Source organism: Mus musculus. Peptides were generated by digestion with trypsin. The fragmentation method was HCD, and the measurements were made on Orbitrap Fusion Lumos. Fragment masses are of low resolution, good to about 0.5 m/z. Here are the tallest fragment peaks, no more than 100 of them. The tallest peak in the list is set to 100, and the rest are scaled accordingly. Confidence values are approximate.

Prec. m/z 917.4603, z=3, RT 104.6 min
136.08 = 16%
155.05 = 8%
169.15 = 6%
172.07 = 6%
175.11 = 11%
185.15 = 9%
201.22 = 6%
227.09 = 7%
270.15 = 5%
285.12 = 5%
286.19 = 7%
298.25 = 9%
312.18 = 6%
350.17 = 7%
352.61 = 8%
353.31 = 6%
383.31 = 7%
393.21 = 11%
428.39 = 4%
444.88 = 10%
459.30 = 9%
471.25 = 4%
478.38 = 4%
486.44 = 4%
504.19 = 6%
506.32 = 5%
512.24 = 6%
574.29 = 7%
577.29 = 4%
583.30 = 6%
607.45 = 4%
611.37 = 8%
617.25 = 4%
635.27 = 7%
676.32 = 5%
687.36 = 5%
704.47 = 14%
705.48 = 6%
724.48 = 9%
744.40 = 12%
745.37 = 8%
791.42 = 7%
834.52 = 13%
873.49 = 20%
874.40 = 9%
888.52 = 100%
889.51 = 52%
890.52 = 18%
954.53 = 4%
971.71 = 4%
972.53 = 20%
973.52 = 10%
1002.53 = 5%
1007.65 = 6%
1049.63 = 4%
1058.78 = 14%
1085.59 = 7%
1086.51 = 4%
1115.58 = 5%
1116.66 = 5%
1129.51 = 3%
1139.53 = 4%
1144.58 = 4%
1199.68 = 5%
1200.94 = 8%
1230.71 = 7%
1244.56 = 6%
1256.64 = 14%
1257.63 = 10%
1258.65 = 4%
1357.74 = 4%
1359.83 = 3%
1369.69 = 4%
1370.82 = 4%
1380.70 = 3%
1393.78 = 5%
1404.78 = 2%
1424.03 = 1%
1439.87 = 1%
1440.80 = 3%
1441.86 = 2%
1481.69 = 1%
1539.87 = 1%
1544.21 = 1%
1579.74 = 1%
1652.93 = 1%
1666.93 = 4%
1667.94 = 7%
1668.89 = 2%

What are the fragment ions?
y1 = 175.11, y3 = 393.21, y4 = 506.32, y5 = 607.45, y6 = 704.47, y7 = 791.42, y8 = 888.52, y8++ = 444.88, y10 = 1115.58, y11 = 1230.71, y12 = 1393.78, b2 = 155.05, b4 = 383.31, b5 = 512.24, b6 = 611.37, b7 = 724.48, b9 = 1002.53, b10 = 1116.66, b12 = 1244.56, b13 = 1357.74, a6 = 583.30, imm Y = 136.08, y6 isotope = 705.48, y8 isotope = 889.51

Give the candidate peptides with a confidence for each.
GPVEEVLYDNAGLYDNLPSPTIFAR - 0.99

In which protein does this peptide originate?
Actin filament associated protein 1 (Afap1, A0A1D5RLL0), residues 54 to 78.

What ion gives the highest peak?
m/z 888.52 is identified as y8, representing the last 8 residues (PSPTIFAR), charge 1+.

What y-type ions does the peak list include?
y1, y3, y4, y5, y6, y7, y8, y10, y11 and y12.